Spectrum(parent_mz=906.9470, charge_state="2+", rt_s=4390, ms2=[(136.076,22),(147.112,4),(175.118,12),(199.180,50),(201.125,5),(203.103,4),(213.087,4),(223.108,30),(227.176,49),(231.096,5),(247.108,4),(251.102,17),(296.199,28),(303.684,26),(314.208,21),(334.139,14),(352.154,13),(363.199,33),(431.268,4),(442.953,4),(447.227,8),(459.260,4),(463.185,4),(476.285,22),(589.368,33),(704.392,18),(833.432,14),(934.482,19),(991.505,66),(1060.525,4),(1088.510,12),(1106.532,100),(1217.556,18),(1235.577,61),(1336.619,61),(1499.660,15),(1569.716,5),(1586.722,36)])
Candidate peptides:
- ILSYTEN(deam)GTEDIISTR: 99%
Explained intensity: 90% | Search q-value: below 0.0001 | From protein: Global transcriptional regulator Spx (spx, Q8DU17) | Protein positions: 45-60 | Taxon: Streptococcus mutans | Order not shown by the fragments: S14-T15
Peak labels: imm. Y (136.08) | y1 (175.12) | a2 (199.18) | internal LS (201.13) | internal TE-CO (203.10) | internal TE-H2O (213.09) | internal SY-CO (223.11) | b2 (227.18) | internal TE (231.10) | internal SY (251.10) | b3-H2O (296.20) | b3 (314.21) | y3 (363.20) | b4-H2O (459.26) | y4 (476.29) | y5 (589.37) | y6 (704.39) | y7 (833.43) | y8 (934.48) | y9 (991.51) | y10-H2O (1088.51) | y10 (1106.53) | y11-H2O (1217.56) | y11 (1235.58) | y12 (1336.62) | y13 (1499.66) | y14-NH3 (1569.72) | y14 (1586.72)

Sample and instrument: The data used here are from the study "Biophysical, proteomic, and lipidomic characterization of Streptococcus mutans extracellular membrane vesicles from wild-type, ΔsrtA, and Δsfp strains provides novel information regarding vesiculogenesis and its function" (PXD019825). Organism(s): Streptococcus mutans serotype C. Conditions of this sample: material: cytoplasmic membrane; medium: Terleckyj defined medium; genotype: wild type. The enzyme used for digestion was trypsin. Measured on Q Exactive HF.